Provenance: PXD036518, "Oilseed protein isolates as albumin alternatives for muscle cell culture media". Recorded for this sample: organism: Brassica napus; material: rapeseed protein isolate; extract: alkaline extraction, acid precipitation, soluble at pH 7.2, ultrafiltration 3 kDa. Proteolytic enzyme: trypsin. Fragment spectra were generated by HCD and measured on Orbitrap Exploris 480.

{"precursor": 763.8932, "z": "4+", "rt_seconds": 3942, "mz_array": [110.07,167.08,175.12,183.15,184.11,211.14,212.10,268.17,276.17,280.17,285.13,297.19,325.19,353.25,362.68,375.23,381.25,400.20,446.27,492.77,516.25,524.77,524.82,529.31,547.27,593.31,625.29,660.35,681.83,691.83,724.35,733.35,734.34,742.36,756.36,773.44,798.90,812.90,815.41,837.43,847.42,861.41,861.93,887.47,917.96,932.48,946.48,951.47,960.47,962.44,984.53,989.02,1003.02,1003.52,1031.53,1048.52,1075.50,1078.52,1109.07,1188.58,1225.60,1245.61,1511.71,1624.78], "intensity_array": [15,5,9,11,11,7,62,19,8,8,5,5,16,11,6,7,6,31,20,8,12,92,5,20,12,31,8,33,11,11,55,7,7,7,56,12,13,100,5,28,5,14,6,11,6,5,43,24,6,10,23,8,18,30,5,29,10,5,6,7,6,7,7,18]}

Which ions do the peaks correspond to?
175.12 = y1 +R, 276.17 = y2 +T, 375.23 = y3 +V, 446.27 = y4 +A, 593.31 = y5 +M(ox), 724.35 = y6 +M, 362.68 = y6++, 837.43 = y7 +I, 951.47 = y8 +N, 1048.52 = y9 +P, 524.77 = y9++, 400.20 = b3 +VYH, 547.27 = b4 +F, 733.35 = b5 +W, 960.47 = b7 +QV, 1075.50 = b8 +D, 1188.58 = b9 +L, 1245.61 = b10 +G, 691.83 = b11++ +H, 1511.71 = b12 +E, 756.36 = b12++, 1624.78 = b13 +L, 812.90 = b13++, 917.96 = b15++ +PI, 946.48 = b16++ +G, 1003.02 = b17++ +L, 529.31 = y5-CH4SO, 660.35 = y6-CH4SO, 773.44 = y7-CH4SO, 887.47 = y8-CH4SO, 984.53 = y9-CH4SO, 492.77 = y9-CH4SO++, 516.25 = y9-NH3++, 932.48 = a7, 183.15 = LP-CO internal, 184.11 = PN-CO internal, 211.14 = LP internal, 212.10 = PN internal, 268.17 = PIG internal, 285.13 = HF internal, 325.19 = LPN internal, 381.25 = LPIG internal, 110.07 = Imm-H, 1003.52 = b17++ isotope

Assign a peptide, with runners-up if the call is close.
#1 VYHFWQVDLGHELPIGLPNIMM(ox)AVTR [98%]

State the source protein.
BnaA10g03690D protein (BnaA10g03690D, A0A078IAU6, Brassica napus), residues 148 to 173; it is shared, with other genes numbering 1.

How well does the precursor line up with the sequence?
The m/z calculates to 763.8938, so the error is -0.8 ppm.

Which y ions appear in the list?
y1, y2, y3, y4, y5, y6, y7, y8 and y9.